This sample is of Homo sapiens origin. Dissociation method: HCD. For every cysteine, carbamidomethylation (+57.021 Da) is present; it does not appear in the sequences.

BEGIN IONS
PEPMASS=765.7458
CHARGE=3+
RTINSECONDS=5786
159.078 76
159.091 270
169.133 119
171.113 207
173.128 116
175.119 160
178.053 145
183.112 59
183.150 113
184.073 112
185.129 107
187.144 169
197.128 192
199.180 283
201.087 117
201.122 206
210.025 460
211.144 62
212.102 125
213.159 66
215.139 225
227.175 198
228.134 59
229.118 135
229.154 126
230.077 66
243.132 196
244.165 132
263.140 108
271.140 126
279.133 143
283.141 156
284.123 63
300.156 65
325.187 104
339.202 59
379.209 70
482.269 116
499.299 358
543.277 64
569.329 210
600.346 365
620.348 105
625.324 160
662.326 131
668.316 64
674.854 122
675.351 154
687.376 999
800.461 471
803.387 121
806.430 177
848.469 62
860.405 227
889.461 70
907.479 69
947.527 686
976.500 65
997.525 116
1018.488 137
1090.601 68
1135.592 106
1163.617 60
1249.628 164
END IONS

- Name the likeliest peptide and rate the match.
  1. IGHALQWTLDNVFLSTPNLR | 99%

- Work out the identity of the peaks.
  159.091 → immonium W
171.113 → b2+
173.128 → int. LS-CO
175.119 → y1+
183.112 → int. LS-H2O
185.129 → int. AL
187.144 → int. TL-CO
197.128 → int. TL-H2O
201.122 → int. LS
212.102 → int. PN
215.139 → int. TL
228.134 → int. NL
229.118 → int. LD
230.077 → int. DN
325.187 → int. PNL
379.209 → b4+
482.269 → y4-NH3+
499.299 → y4+
600.346 → y5+
620.348 → b6+
625.324 → b11++
674.854 → b12++
675.351 → b12++ isotope
687.376 → y6+
800.461 → y7+
806.430 → b7+
889.461 → b8-H2O+
907.479 → b8+
947.527 → y8+
1135.592 → b10+
1249.628 → b11+

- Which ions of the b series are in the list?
  b2, b4, b6, b7, b8, b10, b11 and b12.

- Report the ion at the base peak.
  m/z 687.376 corresponds to y6+, i.e. the last 6 residues (STPNLR), charge 1+.

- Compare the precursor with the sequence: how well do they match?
  With a calculated m/z of 765.7463, the error comes to -0.7 ppm.

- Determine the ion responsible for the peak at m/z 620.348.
  The ion b6+ gives the peak at m/z 620.348; it corresponds to the first 6 residues (IGHALQ), charge 1+.